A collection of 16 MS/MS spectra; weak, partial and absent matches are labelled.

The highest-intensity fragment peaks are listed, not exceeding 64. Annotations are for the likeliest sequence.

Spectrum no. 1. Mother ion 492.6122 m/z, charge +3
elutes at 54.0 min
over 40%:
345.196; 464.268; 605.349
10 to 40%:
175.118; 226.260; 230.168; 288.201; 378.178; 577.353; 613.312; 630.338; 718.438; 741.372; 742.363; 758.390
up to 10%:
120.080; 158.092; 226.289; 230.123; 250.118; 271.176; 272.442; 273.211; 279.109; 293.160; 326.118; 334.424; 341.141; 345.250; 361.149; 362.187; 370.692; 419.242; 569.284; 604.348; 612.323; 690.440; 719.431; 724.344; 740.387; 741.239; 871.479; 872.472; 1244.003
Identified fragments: 175.118 y1 +R, 288.201 y2 +L, 419.242 y3 +M, 630.338 y5 +QT(-h2o), 758.390 y6 +Q, 871.479 y7 +L, 345.196 b1 +(tmt)-D, 605.349 b3 +FL, 718.438 b4 +L, 158.092 y1-NH3, 271.176 y2-NH3, 612.323 y5-H2O, 613.312 y5-NH3, 740.387 y6-H2O, 741.372 y6-NH3, 370.692 y6-H2O^2, 464.268 a2, 577.353 a3, 690.440 a4, 120.080 immonium F, 230.168 cleaved tag
Interpretation: (tmt)-DFLLQQT(-h2o)MLR [90%]
Modifications: a TMT 6/10/11-plex tag on the N-terminus and dehydration on T7
Bonds covered: 7 of 9
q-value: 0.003
Protein: Lactoylglutathione lyase (GLO1, Q04760)

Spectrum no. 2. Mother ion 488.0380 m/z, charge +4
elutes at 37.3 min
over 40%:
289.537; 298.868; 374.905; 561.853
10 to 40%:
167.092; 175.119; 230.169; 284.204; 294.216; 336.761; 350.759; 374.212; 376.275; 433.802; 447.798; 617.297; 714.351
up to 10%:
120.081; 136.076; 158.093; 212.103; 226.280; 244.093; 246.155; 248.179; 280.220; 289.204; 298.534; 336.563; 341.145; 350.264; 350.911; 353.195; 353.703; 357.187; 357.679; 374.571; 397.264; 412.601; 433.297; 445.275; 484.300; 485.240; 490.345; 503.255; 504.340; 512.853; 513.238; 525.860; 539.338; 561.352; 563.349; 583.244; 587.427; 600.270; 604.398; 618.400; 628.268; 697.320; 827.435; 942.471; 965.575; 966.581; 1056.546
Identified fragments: 175.119 y1 +R, 246.155 y2 +A, 374.212 y3 +Q, 503.255 y4 +E, 617.297 y5 +N, 714.351 y6 +P, 357.679 y6^2, 827.435 y7 +L, 587.427 b1 +(tmt)-K(tmt), 294.216 b1^2, 350.759 b2^2 +I, 447.798 b3^2 +H(cam), 298.868 b3^3, 504.340 b4^2 +I, 336.563 b4^3, 561.853 b5^2 +D, 374.905 b5^3, 618.400 b6^2 +L, 412.601 b6^3, 158.093 y1-NH3, 357.187 y3-NH3, 485.240 y4-H2O, 600.270 y5-NH3, 697.320 y6-NH3, 212.103 internal-PN, 244.093 internal-NE, 341.145 internal-PNE, 230.169 cleaved tag
Interpretation: (tmt)-K(tmt)IH(cam)IDLPNEQAR [90%]
Modifications: a TMT 6/10/11-plex tag on the N-terminus, a TMT 6/10/11-plex tag on K1 and carbamidomethylation on H3
Bonds covered: 11 of 11
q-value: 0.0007
Protein: 26S proteasome regulatory subunit 10B (PSMC6, P62333)

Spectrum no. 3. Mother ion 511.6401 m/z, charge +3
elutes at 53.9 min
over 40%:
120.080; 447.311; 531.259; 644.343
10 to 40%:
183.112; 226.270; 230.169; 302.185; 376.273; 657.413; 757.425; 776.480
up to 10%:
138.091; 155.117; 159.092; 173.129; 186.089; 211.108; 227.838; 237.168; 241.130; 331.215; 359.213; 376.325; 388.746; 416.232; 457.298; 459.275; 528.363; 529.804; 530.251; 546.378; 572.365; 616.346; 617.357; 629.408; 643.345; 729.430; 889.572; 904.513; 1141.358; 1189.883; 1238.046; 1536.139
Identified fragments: 376.273 y1 +K(tmt), 447.311 y2 +A, 546.378 y3 +V, 629.408 y4 +T(-h2o), 776.480 y5 +F, 388.746 y5^2, 889.572 y6 +L, 359.213 b1 +(tmt)-E, 416.232 b2 +G, 531.259 b3 +D, 644.343 b4 +L, 757.425 b5 +L, 331.215 a1, 616.346 a4, 729.430 a5, 155.117 internal-T(-h2o)V-CO, 183.112 internal-T(-h2o)V, 120.080 immonium F, 230.169 cleaved tag
Interpretation: (tmt)-EGDLLFT(-h2o)VAK(tmt) [90%]
Modifications: a TMT 6/10/11-plex tag on the N-terminus, dehydration on T7 and a TMT 6/10/11-plex tag on K10
Bonds covered: 9 of 9
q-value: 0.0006
Protein: Eukaryotic translation initiation factor 3 subunit I (EIF3I, Q13347)

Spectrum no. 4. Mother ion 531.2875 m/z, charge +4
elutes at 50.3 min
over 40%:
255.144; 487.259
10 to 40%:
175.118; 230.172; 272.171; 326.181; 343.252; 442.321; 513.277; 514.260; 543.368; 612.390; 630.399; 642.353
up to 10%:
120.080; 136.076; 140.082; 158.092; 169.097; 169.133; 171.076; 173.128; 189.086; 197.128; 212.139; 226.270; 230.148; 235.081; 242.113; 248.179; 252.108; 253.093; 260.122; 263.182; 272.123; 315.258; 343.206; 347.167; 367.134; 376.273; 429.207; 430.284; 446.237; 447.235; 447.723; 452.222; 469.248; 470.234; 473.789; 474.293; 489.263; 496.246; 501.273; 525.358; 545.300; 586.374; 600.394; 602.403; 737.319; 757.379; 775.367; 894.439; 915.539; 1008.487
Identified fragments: 175.118 y1 +R, 347.167 y3 +GD, 446.237 y4 +V, 545.300 y5 +V, 642.353 y6 +P, 757.379 y7 +D, 894.439 y8 +H, 447.723 y8^2, 343.252 b1 +(tmt)-L, 442.321 b2 +V, 543.368 b3 +T, 630.399 b4 +S, 915.539 b7 +IGD, 158.092 y1-NH3, 429.207 y4-NH3, 525.358 b3-H2O, 612.390 b4-H2O, 315.258 a1, 602.403 a4, 272.123 internal-GDV
Interpretation: (tmt)-LVTSIGDVVN(deam)HDPVVGDR [80%]; or (tmt)-LVTSIGDVVNHDPVVGDR via the M+1 peak [10%]
Protein: Glycogen phosphorylase, brain form (PYGB, P11216)

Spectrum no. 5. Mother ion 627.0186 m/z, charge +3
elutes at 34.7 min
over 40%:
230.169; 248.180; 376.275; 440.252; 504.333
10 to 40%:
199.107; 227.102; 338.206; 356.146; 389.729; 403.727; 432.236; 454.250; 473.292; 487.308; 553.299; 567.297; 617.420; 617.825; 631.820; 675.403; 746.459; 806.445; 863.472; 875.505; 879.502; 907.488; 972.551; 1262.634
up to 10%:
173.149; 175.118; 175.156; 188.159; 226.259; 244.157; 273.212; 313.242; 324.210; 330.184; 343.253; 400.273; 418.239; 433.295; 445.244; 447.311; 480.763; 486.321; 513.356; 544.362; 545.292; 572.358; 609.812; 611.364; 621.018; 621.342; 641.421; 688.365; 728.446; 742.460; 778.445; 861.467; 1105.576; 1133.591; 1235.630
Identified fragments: no ion series assigned
Interpretation: not identified

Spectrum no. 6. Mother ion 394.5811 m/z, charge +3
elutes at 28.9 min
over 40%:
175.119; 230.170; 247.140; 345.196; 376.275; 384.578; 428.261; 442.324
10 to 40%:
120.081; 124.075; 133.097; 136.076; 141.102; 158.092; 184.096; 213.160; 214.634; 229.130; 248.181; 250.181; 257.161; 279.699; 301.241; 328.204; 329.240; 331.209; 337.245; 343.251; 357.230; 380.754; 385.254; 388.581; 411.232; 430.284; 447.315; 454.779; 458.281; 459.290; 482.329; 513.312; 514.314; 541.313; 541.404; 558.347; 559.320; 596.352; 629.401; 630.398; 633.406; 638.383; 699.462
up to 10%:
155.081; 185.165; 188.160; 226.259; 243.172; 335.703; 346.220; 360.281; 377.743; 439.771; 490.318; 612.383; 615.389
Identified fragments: 175.119 y1 +R, 331.209 y3 +GV, 428.261 y4 +P, 214.634 y4^2, 596.352 y6 +S(-h2o)V, 343.251 b1 +(tmt)-L, 250.181 b2^2 +R, 328.204 b4^2 +SS(-h2o), 377.743 b5^2 +V, 454.779 b7^2 +PG, 158.092 y1-NH3, 257.161 y2-NH3, 411.232 y4-NH3, 482.329 b2-NH3, 638.383 b4-NH3, 388.581 p-H2O^3, 230.170 cleaved tag
Interpretation: (tmt)-LRSS(-h2o)VPGVR [75%]; or (tmt)-LRS(-h2o)SVPGVR [10%]
Protein: Vimentin (VIM, P08670)

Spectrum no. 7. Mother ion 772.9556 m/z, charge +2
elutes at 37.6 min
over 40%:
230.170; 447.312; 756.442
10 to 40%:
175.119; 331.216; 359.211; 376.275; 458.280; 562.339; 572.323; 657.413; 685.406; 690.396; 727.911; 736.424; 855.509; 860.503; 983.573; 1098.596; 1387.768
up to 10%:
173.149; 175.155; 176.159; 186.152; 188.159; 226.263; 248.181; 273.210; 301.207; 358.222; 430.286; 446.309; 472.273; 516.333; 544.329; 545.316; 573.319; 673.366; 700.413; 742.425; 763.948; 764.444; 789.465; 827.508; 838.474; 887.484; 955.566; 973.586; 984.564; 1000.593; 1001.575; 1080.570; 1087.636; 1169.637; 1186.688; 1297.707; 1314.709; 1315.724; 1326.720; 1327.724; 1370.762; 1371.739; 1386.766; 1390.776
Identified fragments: 376.275 y1 +K(tmt), 447.312 y2 +A, 562.339 y3 +N(deam), 690.396 y4 +Q, 789.465 y5 +V, 860.503 y6 +A, 973.586 y7 +L, 1087.636 y8 +N, 1186.688 y9 +V, 359.211 b1 +(tmt)-E, 458.280 b2 +V, 572.323 b3 +N, 685.406 b4 +L, 756.442 b5 +A, 855.509 b6 +V, 983.573 b7 +Q, 1098.596 b8 +N(deam), 1169.637 b9 +A, 544.329 y3-H2O, 545.316 y3-NH3, 673.366 y4-NH3, 331.216 a1, 430.286 a2, 657.413 a4, 763.948 p-H2O^2, 764.444 p-NH3^2, 230.170 cleaved tag
Interpretation: (tmt)-EVNLAVQN(deam)AK(tmt) [99%]
Modifications: a TMT 6/10/11-plex tag on the N-terminus, deamidation on N8 and a TMT 6/10/11-plex tag on K10
Bonds covered: 9 of 9
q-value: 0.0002
Protein: 4-trimethylaminobutyraldehyde dehydrogenase (ALDH9A1, P49189)

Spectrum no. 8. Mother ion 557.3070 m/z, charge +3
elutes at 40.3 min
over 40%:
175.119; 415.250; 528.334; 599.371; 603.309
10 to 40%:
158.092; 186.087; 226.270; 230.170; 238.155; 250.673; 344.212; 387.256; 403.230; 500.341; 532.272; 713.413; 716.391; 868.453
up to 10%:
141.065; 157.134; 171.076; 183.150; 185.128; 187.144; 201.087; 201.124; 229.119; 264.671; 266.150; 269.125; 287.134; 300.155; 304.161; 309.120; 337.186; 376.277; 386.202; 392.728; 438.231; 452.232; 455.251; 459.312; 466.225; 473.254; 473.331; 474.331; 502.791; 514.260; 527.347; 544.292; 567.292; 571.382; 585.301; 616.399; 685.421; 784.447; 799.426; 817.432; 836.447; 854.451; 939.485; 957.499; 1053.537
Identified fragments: 175.119 y1 +R, 304.161 y2 +E, 403.230 y3 +V, 532.272 y4 +E, 603.309 y5 +A, 716.391 y6 +L, 957.499 y9 +AS(-h2o)T, 344.212 b1 +(tmt)-N, 415.250 b2 +A, 528.334 b3 +I, 599.371 b4 +A, 713.413 b5 +N, 784.447 b6 +A, 158.092 y1-NH3, 287.134 y2-NH3, 386.202 y3-NH3, 514.260 y4-H2O, 585.301 y5-H2O, 799.426 y7-H2O, 868.453 y8-H2O, 939.485 y9-H2O, 1053.537 y10-H2O, 836.447 b7-NH3, 387.256 a2, 500.341 a3, 685.421 a5, 141.065 internal-AS(-h2o), 157.134 internal-AI-CO, 171.076 internal-S(-h2o)T, 185.128 internal-AI, 186.087 internal-AN, 201.087 internal-AE, 201.124 internal-EV-CO, 229.119 internal-EV, 300.155 internal-AEV, 230.170 cleaved tag
Interpretation: (tmt)-NAIANAS(-h2o)TLAEVER [50%]; or (tmt)-NAIANAST(-h2o)LAEVER [40%]
Protein: U2 small nuclear ribonucleoprotein A' (SNRPA1, P09661)

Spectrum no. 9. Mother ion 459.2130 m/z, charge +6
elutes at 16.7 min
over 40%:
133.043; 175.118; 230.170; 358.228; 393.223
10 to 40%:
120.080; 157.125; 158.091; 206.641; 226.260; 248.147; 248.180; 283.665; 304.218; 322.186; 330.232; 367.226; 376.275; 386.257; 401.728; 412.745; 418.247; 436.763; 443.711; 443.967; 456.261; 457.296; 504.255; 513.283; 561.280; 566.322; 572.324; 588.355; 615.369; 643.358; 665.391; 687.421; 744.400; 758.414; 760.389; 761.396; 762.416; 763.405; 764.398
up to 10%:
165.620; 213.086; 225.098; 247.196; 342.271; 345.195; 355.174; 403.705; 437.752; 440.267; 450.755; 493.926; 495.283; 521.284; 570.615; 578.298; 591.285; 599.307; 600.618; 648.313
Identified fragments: 175.118 y1 +R, 322.186 y2 +F, 393.223 y3 +A, 521.284 y4 +Q, 578.298 y5 +G, 367.226 b1 +(tmt)-H, 495.283 b2 +Q, 248.147 b2^2, 566.322 b3 +A, 283.665 b3^2, 665.391 b4 +V, 401.728 b5^2 +H, 493.926 b11^3, 600.618 b13^3 +C(cam)C(cam), 158.091 y1-NH3, 504.255 y4-NH3, 561.280 y5-NH3, 120.080 immonium F, 133.043 immonium C(cam), 230.170 cleaved tag
Interpretation: (tmt)-HQAVHTADRPHC(cam)C(cam)PDC(cam)GQAFR via the M+1 peak [99%]
Modifications: a TMT 6/10/11-plex tag on the N-terminus, carbamidomethylation on C12, carbamidomethylation on C13 and carbamidomethylation on C16
Bonds covered: 12 of 20
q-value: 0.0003
Protein: Zinc finger protein 316 (ZNF316, A6NFI3)

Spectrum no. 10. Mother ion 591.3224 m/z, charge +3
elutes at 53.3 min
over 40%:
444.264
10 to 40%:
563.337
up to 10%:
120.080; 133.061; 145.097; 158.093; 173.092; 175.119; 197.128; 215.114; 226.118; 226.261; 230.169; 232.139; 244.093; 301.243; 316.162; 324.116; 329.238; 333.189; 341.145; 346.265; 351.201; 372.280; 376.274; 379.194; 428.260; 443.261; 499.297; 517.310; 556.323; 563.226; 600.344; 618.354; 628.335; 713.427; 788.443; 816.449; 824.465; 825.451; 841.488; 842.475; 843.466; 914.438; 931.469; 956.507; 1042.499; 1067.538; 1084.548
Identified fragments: no ion series assigned
Interpretation: none found

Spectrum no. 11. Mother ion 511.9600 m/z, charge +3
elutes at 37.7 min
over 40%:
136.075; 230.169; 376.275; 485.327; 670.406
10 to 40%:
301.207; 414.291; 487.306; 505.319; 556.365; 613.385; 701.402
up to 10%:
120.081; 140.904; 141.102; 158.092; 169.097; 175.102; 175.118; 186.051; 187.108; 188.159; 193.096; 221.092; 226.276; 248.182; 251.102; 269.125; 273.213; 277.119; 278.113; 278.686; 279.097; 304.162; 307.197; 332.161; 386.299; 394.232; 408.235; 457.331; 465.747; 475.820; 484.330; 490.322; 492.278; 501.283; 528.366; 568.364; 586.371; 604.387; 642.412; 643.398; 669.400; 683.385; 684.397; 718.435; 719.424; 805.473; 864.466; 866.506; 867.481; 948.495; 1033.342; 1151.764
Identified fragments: no ion series assigned
Interpretation: unknown

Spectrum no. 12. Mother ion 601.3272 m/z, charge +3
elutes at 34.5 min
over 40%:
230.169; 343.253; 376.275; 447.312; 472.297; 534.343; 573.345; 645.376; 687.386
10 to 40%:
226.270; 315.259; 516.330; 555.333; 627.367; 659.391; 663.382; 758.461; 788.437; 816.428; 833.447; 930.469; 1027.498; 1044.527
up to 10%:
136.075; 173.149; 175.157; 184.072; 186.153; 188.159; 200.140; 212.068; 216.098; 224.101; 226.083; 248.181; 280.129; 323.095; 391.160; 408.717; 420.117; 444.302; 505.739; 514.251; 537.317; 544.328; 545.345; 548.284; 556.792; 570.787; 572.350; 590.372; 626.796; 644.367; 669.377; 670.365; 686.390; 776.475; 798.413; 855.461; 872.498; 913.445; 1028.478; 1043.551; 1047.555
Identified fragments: 376.275 y1 +K(tmt), 447.312 y2 +A, 534.343 y3 +S, 645.376 y4 +E(-h2o), 758.461 y5 +L, 872.498 y6 +N, 343.253 b1 +(tmt)-I, 472.297 b2 +E, 573.345 b3 +T, 687.386 b4 +N, 816.428 b5 +E, 930.469 b6 +N, 1044.527 b7 +N, 516.330 y3-H2O, 627.367 y4-H2O, 555.333 b3-H2O, 669.377 b4-H2O, 670.365 b4-NH3, 798.413 b5-H2O, 913.445 b6-NH3, 1027.498 b7-NH3, 315.259 a1, 444.302 a2, 545.345 a3, 659.391 a4, 788.437 a5, 216.098 internal-TN, 230.169 cleaved tag
Interpretation: (tmt)-IETNENNLE(-h2o)SAK(tmt) [85%]
Modifications: a TMT 6/10/11-plex tag on the N-terminus, dehydration on E9 and a TMT 6/10/11-plex tag on K12
Bonds covered: 11 of 11
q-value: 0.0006
Protein: Cytoskeleton-associated protein 4 (CKAP4, Q07065)

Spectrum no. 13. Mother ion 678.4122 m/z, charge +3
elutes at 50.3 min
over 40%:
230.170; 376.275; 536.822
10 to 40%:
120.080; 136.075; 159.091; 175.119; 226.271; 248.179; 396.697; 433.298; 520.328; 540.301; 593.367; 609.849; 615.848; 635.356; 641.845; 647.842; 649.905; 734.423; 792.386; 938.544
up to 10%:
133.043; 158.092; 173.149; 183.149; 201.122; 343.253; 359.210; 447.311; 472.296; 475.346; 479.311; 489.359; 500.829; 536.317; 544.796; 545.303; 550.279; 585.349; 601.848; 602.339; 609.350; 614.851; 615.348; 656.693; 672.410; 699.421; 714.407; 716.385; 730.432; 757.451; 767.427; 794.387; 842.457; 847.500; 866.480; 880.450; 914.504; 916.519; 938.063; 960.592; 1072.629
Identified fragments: 376.275 y1 +K(tmt), 433.298 y2 +G, 520.328 y3 +S, 635.356 y4 +D, 734.423 y5 +V, 847.500 y6 +L, 960.592 y7 +L, 602.339 y9^2 +QD, 359.210 b1 +(tmt)-E, 479.311 b4^2 +K(tmt)IQ, 1072.629 b5 +D, 536.822 b5^2, 593.367 b6^2 +L, 649.905 b7^2 +L, 672.410 p-NH3^3, 230.170 cleaved tag
Interpretation: (tmt)-EK(tmt)IQDLLVDSGK(tmt) via the M+1 peak [99%]
Modifications: a TMT 6/10/11-plex tag on the N-terminus, a TMT 6/10/11-plex tag on K2 and a TMT 6/10/11-plex tag on K12
Bonds covered: 10 of 11
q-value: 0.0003
Protein: Tumor necrosis factor receptor superfamily member 10A (TNFRSF10A, O00220)

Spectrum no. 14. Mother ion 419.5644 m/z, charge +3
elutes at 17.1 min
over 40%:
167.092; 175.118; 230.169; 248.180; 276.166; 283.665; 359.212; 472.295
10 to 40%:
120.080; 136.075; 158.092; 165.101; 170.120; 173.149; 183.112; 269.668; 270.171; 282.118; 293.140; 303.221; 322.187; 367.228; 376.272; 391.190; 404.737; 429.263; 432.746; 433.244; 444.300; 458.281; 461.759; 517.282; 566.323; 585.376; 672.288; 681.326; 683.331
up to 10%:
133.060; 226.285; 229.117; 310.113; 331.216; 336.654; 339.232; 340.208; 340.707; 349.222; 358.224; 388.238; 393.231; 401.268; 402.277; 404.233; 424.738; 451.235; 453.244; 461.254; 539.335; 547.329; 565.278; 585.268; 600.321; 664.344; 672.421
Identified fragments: 175.118 y1 +R, 276.166 y2 +T, 391.190 y3 +D, 585.268 y4 +H(cam), 293.140 y4^2, 336.654 y5^2 +S, 359.212 b1 +(tmt)-E, 472.295 b2 +I, 585.376 b3 +I, 672.421 b4 +S, 158.092 y1-NH3, 424.738 b5-H2O^2, 331.216 a1, 444.300 a2, 230.169 cleaved tag
Interpretation: (tmt)-EIISH(cam)DTR [75%]

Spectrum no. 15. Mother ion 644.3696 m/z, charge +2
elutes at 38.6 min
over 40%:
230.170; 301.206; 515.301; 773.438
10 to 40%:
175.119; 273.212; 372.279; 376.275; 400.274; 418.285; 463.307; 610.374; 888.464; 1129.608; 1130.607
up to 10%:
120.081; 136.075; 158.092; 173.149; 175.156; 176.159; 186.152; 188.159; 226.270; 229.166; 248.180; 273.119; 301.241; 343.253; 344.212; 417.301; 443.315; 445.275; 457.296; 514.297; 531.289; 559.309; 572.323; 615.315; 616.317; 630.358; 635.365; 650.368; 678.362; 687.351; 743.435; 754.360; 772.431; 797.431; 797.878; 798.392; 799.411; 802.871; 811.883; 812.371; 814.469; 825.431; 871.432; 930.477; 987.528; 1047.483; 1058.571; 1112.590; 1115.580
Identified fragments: 376.275 y1 +K(tmt), 463.307 y2 +S, 610.374 y3 +F, 773.438 y4 +Y, 888.464 y5 +N(deam), 987.528 y6 +V, 301.206 b1 +(tmt)-A, 400.274 b2 +V, 515.301 b3 +N(deam), 678.362 b4 +Y, 825.431 b5 +F, 871.432 y5-NH3, 273.212 a1, 372.279 a2, 650.368 a4, 797.431 a5, 635.365 p-H2O^2, 120.081 immonium F, 136.075 immonium Y, 230.170 cleaved tag
Interpretation: (tmt)-AVN(deam)YFSK(tmt) [99%]
Modifications: a TMT 6/10/11-plex tag on the N-terminus, deamidation on N3 and a TMT 6/10/11-plex tag on K7
Bonds covered: 6 of 6
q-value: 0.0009
Protein: Clathrin heavy chain 1 (CLTC, Q00610)

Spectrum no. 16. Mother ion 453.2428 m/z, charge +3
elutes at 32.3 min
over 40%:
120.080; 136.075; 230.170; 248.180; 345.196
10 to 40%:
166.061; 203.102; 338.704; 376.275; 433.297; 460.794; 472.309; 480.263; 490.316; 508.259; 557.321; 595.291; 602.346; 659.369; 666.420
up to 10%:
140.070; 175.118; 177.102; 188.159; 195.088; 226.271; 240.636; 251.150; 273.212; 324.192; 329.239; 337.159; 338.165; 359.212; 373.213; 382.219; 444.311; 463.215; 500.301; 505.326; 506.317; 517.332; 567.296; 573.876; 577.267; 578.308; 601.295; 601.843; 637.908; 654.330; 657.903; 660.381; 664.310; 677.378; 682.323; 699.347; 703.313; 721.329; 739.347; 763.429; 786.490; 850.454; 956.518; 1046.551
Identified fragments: no ion series assigned
Interpretation: no reliable match

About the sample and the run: Organism of origin: Homo sapiens. Experimental condition: strain: SaOS-2; material: osteosarcoma cells; tmt mix: MST4 overexpression and empty vector control, three replicates each. Proteins were cut into peptides with trypsin. Setup: Orbitrap Fusion, HCD.